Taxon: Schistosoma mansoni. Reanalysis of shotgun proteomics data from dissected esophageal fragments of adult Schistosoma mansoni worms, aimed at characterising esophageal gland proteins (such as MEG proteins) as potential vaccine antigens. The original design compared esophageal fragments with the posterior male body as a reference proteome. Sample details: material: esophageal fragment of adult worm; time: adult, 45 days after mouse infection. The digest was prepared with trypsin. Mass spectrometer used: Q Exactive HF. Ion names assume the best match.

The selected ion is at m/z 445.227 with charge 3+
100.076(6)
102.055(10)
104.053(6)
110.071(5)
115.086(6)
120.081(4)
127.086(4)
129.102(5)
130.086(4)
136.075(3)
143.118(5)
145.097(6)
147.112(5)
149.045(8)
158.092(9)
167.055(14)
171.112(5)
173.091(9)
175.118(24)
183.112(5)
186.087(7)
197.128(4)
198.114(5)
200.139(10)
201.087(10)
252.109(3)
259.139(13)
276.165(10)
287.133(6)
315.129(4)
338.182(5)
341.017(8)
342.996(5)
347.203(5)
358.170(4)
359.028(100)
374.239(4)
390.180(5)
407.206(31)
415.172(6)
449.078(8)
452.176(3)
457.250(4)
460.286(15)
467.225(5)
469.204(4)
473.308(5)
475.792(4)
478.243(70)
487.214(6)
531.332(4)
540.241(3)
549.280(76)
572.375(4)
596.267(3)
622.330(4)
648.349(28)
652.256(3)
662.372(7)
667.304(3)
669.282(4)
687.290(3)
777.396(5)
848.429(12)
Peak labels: 175.118 (y1 +R), 276.165 (y2 +T), 347.203 (y3 +A), 460.286 (y4 +L), 252.109 (b2 +NH), 415.172 (b3 +Y), 158.092 (y1-NH3), 259.139 (y2-NH3), 110.071 (H immonium), 136.075 (Y immonium)
Putative peptide: NHYIC(+57.02)SVLATR
Probability correct: 0.90
Other candidates: none in contention
Modified residues: carbamidomethylation on C5 | Chemical formula: C57H92N18O17S | Calculated mass: 1332.6609 Da | Matched intensity: 14% | Cleavages seen: 6 of 10 | Organism: Schistosoma mansoni
Apparently also in the isolation window: ATNAEAEVAAMTR (3+, m/z 445.55): 173.091 (b2), 287.133 (b3), 358.170 (b4), 407.206 (y3), 478.243 (y4), 487.214 (b5), 549.280 (y5), 648.349 (y6), 687.290 (b7), 777.396 (y7), 848.429 (y8)